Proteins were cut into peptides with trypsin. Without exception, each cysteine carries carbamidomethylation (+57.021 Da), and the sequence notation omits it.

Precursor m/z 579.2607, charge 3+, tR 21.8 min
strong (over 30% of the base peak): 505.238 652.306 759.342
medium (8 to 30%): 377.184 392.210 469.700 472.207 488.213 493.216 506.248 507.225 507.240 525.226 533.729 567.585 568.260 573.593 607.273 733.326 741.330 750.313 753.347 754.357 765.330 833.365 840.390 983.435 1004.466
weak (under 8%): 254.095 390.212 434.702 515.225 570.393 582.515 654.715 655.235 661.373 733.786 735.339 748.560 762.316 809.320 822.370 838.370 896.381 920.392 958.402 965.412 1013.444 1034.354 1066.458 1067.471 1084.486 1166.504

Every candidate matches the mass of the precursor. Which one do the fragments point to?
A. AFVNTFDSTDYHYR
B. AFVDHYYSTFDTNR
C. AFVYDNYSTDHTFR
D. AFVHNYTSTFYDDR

(B)
b and y ions matched to peaks: 2 for A, 12 for B, 1 for C and 1 for D.

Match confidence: almost certain, 99%
What each peak is:
* 390.21 = y(3) +TNR
* 505.24 = y(4) +D
* 652.31 = y(5) +F
* 753.35 = y(6) +T
* 377.18 = y(6)++
* 840.39 = y(7) +S
* 1166.50 = y(9) +YY
* 759.34 = y(12)++ +VDH
* 733.33 = b(6)
* 896.38 = b(7) +Y
* 983.44 = b(8) +S
* 1084.49 = b(9) +T
* 488.21 = y(4)-NH3
* 735.34 = y(6)-H2O
* 822.37 = y(7)-H2O
* 493.22 = y(8)-H2O++
* 965.41 = b(8)-H2O
* 1066.46 = b(9)-H2O
* 533.73 = b(9)-H2O++
* 607.27 = b(10)-H2O++
* 573.59 = parent-NH3+++
* 515.23 = internal VDHY